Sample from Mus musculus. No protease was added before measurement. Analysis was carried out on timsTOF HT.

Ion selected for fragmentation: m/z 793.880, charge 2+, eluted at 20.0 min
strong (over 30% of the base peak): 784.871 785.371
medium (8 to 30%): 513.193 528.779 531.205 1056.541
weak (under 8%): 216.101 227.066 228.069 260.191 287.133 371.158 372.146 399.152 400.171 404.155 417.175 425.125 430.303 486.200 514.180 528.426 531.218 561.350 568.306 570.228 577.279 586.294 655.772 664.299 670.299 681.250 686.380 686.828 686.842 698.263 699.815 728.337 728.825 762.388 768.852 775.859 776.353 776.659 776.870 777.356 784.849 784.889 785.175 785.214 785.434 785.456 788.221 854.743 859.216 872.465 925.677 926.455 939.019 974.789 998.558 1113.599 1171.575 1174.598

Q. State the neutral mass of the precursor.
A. M = (m/z − 1.00728) × 2 = 1585.745 Da.

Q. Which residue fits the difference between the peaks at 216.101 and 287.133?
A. The peaks are 71.032 apart, matching alanine (A) with residue mass 71.037.

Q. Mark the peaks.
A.
430.30 y4
561.35 y5 +M
785.43 y7 +SH
872.47 y8 +S
1056.54 y10 +PS
528.78 y10 2+
1171.58 y11 +D
586.29 y11 2+
216.10 b2 +QS
287.13 b3 +A
531.21 b5 +ED
728.34 b14 2+
577.28 y11-H2O 2+
399.15 b4-NH3
513.19 b5-H2O
514.18 b5-NH3
698.26 b7-NH3
570.23 b11-H2O 2+
655.77 b13-NH3 2+
784.87 precursor-H2O 2+
785.37 precursor-NH3 2+

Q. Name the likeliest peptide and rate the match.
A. QSAEDPSSSHMGIKI
Confidence: 99%

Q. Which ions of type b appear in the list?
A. b2, b3, b5 and b14.

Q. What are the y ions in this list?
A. y4, y5, y7, y8, y10 and y11.